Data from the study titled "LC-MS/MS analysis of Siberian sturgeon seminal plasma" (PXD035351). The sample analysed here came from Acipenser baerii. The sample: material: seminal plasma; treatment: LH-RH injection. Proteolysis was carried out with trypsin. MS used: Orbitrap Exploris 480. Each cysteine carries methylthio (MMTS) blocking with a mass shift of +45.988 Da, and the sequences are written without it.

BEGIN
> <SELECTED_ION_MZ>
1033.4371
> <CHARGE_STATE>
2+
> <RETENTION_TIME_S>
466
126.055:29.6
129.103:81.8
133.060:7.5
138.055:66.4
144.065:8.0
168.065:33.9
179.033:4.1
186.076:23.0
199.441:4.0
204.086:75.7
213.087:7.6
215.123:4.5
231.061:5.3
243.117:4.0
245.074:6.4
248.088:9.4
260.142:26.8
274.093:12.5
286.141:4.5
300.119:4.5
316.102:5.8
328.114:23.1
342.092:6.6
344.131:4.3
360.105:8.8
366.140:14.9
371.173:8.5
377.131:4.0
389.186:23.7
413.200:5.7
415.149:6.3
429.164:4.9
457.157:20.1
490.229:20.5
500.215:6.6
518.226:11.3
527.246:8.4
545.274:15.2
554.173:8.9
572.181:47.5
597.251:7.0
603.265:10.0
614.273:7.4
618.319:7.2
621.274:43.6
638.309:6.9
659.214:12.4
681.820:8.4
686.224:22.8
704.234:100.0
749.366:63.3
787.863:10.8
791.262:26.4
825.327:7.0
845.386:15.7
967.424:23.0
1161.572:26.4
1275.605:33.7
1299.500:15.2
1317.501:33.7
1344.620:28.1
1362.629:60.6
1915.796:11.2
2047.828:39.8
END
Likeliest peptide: MKETMKPSVENSPDDEDN
Assignment confidence: firm
Could also be: none
Modifications: none | Chemical formula: C82H132N22O36S2 | Calculated mass: 2064.8616 Da | Precursor mass error: -0.9 ppm | Precursor neutral mass: 2064.860 Da | Termini: one end was not made by the enzyme | Order not shown by the fragments: M1-K2, P7-E10, P13-D14
Matched peaks: 704.234 = y6 | 749.366 = b6 | 1362.629 = b12 | 572.181 = int(PDDED) | 621.274 = b5 | 1275.605 = b11 | 1317.501 = y12 | 1344.620 = b12-H2O | 260.142 = b2 | 791.262 = y7 | 1161.572 = b10 | 389.186 = b3 | 328.114 = int(PDD) | 967.424 = b17^2 | 686.224 = y6-H2O | 490.229 = b4 | 457.157 = int(PDDE) | 845.386 = b15^2 | 1299.500 = y12-H2O | 1915.796 = b17-H2O | 787.863 = b14^2 | 603.265 = b5-H2O | 248.088 = y2 | 360.105 = y3-NH3 | 371.173 = b3-H2O | 527.246 = int(PSVEN) | 681.820 = b12^2 | 213.087 = int(PD) | 133.060 = y1 | 614.273 = int(PSVENS) | 638.309 = b11^2 | 245.074 = int(DE) | 413.200 = int(PSVE) | 231.061 = y2-NH3 | 300.119 = int(SPD) | 377.131 = y3 | 243.117 = b2-NH3